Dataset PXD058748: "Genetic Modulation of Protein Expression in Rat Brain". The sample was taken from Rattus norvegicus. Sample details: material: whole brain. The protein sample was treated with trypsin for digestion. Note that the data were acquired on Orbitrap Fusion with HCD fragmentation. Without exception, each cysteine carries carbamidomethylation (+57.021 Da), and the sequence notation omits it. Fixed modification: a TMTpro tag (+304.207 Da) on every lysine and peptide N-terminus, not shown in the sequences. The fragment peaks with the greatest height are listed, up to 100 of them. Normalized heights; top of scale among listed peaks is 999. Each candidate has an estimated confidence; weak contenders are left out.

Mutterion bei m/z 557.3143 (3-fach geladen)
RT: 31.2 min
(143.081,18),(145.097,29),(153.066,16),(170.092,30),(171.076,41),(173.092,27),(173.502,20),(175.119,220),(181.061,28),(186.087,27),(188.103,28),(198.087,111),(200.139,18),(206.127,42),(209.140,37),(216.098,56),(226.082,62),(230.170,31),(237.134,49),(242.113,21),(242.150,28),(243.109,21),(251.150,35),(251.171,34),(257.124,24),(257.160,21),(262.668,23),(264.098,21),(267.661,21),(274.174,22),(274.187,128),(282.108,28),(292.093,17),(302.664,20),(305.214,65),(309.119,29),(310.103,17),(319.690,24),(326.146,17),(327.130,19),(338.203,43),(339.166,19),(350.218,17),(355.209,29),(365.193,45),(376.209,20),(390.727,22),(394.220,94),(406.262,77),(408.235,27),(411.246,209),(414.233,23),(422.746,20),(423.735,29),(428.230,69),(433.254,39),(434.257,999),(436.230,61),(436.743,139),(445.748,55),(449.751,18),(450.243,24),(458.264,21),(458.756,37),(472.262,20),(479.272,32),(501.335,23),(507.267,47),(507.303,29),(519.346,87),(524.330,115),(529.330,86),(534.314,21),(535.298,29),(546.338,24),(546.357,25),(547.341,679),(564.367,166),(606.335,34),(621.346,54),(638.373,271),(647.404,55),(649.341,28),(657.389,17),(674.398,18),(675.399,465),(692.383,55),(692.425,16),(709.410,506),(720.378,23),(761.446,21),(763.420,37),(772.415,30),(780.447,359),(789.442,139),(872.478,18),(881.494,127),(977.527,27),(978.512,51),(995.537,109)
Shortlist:
* ELQNTAANLHVR (confidence 0.99)
Elemental formula: C65[13C]7H121N21[15N]2O22; Theoretical neutral mass: 1668.9232 Da; Protein: Secretory carrier-associated membrane protein (Scamp2, A0A8I6GL39); Location: 148-159; Neutral mass: 1668.921 Da; Residues whose order the peaks leave open: none
Assignments: 434.257: b1, 547.341: b2, 709.410: y6, 675.399: b3, 780.447: y7, 638.373: y5, 175.119: y1, 411.246: y3, 789.442: b4, 274.187: y2, 881.494: y8, 524.330: y4, 198.087: internal NT-H2O, 995.537: y9, 394.220: y3-NH3, 519.346: a2, 529.330: b2-H2O, 406.262: a1, 305.214: intact tag, 436.230: internal ANLH, 216.098: internal NT, 647.404: a3, 692.383: y6-NH3, 621.346: y5-NH3, 978.512: y9-NH3, 237.134: internal HV, 365.193: internal NLH, 206.127: y3++, 763.420: y7-NH3, 209.140: internal HV-CO, 251.150: internal LH, 772.415: b4-NH3, 355.209: y6++, 145.097: internal TA-CO, 507.303: y4-NH3, 242.150: internal LQ, 188.103: internal NT-CO, 173.092: internal TA, 977.527: y9-H2O, 186.087: internal AN, 319.690: y5++, 257.124: internal AAN, 262.668: y4++, 390.727: y7++, 243.109: internal QN, 761.446: a4, 257.160: y2-NH3, 872.478: b5-H2O, 143.081: internal AA, 657.389: b3-H2O, 350.218: internal LHV